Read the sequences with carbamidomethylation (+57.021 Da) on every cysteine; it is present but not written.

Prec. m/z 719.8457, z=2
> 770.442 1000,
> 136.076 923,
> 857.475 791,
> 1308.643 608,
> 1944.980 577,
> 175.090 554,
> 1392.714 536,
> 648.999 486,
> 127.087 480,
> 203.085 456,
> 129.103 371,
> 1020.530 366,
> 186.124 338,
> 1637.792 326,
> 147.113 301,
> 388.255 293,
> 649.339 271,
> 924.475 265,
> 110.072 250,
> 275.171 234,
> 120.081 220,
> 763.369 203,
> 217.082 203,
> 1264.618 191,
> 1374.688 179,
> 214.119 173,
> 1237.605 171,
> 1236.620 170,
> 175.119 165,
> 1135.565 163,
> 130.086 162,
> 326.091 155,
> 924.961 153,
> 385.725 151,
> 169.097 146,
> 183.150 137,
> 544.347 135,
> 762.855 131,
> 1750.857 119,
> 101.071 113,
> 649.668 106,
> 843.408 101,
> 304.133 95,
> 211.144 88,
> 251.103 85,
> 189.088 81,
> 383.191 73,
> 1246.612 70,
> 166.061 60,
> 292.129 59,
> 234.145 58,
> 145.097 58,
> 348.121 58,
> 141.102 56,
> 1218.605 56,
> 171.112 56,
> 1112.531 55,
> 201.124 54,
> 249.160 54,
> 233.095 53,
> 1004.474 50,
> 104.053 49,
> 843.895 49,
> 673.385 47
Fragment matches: 147.113 y1 +K | 275.171 y3 +GA | 388.255 y4 +I | 544.347 y6 +GV | 673.385 y7 +E | 770.442 y8 +P | 385.725 y8^2 | 857.475 y9 +S | 1020.530 y10 +Y | 1135.565 y11 +D | 1236.620 y12 +T | 203.085 b2 +AM | 304.133 b3 +T | 129.103 y1-H2O | 130.086 y1-NH3 | 201.124 y2-NH3 | 1218.605 y12-H2O | 175.090 a2 | 171.112 int(IG) | 189.088 int(TD-CO) | 217.082 int(TD) | 233.095 int(MT) | 251.103 int(YS) | 348.121 int(MTD) | 383.191 int(PEGV) | 104.053 imm(M) | 136.076 imm(Y)
First choice: AMTDYSPEGVIGAK (confidence 0.99)
Modifications: none | Molecular formula: C62H99N15O22S | Theoretical neutral mass: 1437.6810 Da | Error: -2.9 ppm | Bonds covered: 10 of 13 | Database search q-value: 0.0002 | Taxon: Trypanosoma brucei | Observed mass: 1437.677 Da | Residues whose order the peaks leave open: A1-M2, G9-V10, G12-A13

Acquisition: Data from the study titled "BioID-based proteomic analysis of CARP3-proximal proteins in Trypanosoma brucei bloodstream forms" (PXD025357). The sample was taken from Trypanosoma brucei. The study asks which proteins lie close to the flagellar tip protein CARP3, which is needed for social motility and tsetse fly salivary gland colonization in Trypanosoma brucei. Conditions of this sample: material: cells; time: bloodstream form. The proteins underwent trypsin digestion. Recorded on Q Exactive. Multiply charged fragments may be listed at their singly charged m/z, since the data were charge-deconvoluted.